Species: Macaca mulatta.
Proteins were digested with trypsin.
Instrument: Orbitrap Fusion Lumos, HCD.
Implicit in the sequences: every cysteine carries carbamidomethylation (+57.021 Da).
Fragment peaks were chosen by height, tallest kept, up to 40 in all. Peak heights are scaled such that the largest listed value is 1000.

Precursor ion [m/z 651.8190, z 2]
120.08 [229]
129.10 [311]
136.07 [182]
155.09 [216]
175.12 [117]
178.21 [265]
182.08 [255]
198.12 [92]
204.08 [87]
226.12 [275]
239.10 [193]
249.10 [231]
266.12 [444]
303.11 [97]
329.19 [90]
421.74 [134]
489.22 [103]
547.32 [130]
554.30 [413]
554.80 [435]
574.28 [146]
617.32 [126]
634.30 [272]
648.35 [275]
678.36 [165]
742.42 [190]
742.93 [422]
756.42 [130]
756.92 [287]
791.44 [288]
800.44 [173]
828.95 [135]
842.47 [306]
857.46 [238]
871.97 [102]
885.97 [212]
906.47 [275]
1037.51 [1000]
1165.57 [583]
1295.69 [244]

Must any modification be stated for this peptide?
No, none to report.

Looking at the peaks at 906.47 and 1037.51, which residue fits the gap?
Gap 131.04: methionine (M), residue mass 131.04.

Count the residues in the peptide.
The peptide is 11 residues long.

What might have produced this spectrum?
HQMDLMATLSR, probability 99%

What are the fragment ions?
{"1037.51": "y9", "1165.57": "y10", "266.12": "b2", "791.44": "y7", "906.47": "y8", "249.10": "b2-NH3", "678.36": "y6", "574.28": "y10-H2O(2+)", "547.32": "y5", "175.12": "y1"}

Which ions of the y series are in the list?
y1, y5, y6, y7, y8, y9 and y10.

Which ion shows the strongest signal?
m/z 1037.51 represents y9, namely the last 9 residues (MDLMATLSR), charge 1+.

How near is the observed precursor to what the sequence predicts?
Using the theoretical m/z of 651.8183, one obtains an error of +1.1 ppm.

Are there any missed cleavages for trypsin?
No missed sites.